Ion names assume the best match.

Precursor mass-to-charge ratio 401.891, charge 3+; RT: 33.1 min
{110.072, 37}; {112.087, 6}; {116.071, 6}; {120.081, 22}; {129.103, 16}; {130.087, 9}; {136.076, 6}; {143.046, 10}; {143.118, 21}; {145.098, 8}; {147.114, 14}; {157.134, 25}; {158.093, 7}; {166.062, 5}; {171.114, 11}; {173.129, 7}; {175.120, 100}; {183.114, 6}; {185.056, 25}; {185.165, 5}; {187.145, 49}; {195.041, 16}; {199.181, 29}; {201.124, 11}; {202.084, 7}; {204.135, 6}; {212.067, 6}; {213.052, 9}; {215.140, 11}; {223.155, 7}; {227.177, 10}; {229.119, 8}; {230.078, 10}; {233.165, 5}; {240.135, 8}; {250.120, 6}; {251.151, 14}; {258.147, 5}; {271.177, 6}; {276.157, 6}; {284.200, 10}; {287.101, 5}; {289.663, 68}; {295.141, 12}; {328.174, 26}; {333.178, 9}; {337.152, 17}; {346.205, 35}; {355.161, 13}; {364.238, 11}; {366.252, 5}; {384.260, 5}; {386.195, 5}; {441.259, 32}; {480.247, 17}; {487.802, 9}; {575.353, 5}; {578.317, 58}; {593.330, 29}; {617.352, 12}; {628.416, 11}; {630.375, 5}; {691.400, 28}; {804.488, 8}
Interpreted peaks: 110.072 (imm(H)), 112.087 (imm(R-NH3)), 143.118 (int(GL-CO)), 158.093 (y1-NH3), 171.114 (int(GL)), 175.120 (y1), 199.181 (int(LL-CO)), 202.084 (a2), 212.067 (b2-H2O), 213.052 (b2-NH3), 223.155 (int(LH-CO)), 227.177 (int(LL)), 230.078 (b2), 251.151 (int(LH)), 284.200 (int(GLL)), 287.101 (b3), 289.663 (y4²⁺), 328.174 (y2), 346.205 (y5²⁺), 364.238 (int(LLH)), 441.259 (y3), 487.802 (y8²⁺), 578.317 (y4), 691.400 (y5), 804.488 (y6)
Possible sequences:
1. DNGLLLHIH[Oxidation]R, 90%
Modified residues: oxidation on H9
Calculated monoisotopic mass: 1202.6520 Da
Explained intensity: 56%
Bond coverage: 8 of 9
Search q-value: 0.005
Precursor neutral mass: 1202.651 Da

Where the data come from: The digest was prepared with trypsin. Dissociation method: HCD.